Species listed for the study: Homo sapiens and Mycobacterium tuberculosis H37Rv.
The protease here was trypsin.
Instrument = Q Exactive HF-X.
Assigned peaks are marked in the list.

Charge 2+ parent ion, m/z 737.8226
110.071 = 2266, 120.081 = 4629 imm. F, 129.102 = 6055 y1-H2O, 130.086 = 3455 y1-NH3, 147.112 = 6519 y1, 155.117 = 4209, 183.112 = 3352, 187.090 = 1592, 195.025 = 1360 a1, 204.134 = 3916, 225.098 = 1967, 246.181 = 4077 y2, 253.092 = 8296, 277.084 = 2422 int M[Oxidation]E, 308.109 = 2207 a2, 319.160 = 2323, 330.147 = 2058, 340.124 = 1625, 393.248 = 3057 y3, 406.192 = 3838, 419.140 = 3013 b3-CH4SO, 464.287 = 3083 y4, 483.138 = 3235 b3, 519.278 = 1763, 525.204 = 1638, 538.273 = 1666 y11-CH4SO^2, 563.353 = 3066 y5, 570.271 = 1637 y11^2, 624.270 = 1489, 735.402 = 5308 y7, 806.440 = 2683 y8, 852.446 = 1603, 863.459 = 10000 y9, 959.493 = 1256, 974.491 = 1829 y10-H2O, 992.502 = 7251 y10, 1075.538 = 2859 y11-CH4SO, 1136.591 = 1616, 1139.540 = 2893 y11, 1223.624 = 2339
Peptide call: C[Cysteinyl]LM[Oxidation]EGAGDVAFVK
Estimated confidence: 0.85
PTMs: cysteinylation on C1 and oxidation on M3
Elemental formula: C61H99N15O21S3
Theoretical neutral mass: 1473.6302 Da
Intensity explained: 64%
Bond coverage: 10 of 12
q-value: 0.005
Organism: Bos taurus
Precursor neutral mass: 1473.631 Da
Stretches of unproven order: C1-L2, G7-D8